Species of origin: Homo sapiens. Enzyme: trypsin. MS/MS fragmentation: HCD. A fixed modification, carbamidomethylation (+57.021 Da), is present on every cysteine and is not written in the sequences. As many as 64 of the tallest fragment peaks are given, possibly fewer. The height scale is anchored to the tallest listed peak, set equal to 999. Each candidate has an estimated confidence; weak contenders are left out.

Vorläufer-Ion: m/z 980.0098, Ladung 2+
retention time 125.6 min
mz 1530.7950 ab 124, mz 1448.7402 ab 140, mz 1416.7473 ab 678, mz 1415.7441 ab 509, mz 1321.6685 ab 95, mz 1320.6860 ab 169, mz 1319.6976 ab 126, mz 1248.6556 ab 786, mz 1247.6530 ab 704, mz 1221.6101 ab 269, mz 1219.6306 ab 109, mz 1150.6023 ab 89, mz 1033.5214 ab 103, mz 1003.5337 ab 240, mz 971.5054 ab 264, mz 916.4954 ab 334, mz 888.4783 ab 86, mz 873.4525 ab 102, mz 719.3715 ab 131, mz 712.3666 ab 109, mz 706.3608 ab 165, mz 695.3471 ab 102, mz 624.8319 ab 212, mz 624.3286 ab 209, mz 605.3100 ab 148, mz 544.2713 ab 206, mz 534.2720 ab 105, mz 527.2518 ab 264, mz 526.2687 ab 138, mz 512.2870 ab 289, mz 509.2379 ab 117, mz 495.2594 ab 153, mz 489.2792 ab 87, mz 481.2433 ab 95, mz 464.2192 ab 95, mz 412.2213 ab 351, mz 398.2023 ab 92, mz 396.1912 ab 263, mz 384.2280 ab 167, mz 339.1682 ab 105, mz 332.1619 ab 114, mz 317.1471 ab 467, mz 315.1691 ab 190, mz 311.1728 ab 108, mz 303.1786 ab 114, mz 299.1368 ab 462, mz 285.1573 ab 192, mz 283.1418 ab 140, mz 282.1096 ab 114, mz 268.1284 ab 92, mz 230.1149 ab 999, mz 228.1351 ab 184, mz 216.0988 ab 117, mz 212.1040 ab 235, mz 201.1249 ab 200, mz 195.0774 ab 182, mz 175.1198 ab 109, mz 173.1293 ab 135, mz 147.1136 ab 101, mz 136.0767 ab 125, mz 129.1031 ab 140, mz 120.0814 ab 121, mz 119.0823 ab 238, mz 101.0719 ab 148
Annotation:
230.11	b2
1248.66	y11 isotope
1247.65	y11
1416.75	y13 isotope
1415.74	y13
317.15	b3
299.14	b3-H2O
412.22	b4-H2O
916.50	y8
527.25	b5-NH3
971.51	prec-NH3++
1003.53	y9
212.10	b2-H2O
624.83	y11++ isotope
624.33	y11++
544.27	b5
201.12	SL internal
315.17	SLN internal
228.14	LN internal
706.36	y6
605.31	y5
101.07	immonium Q
129.10	y1-H2O
283.14	NPA internal
526.27	b5-H2O
173.13	SL-CO internal
120.08	immonium F
216.10	QS internal
332.16	PFS internal
712.37	b7
534.27	y4
695.35	b7-NH3
147.11	y1
1150.60	y10
What it could be:
1. TQSLNPAPFSPLTAQQMK: 99%
Molecular formula: C86H139N23O27S
Calculated monoisotopic mass: 1957.9931 Da
Precursor error: +6.1 ppm
Share of listed intensity explained: 69%
Cleavages seen: 11 of 17
Source protein: Afadin (AFDN, P55196)
Position in protein: 1446-1463
Organism: Homo sapiens
Measured neutral mass: 1958.005 Da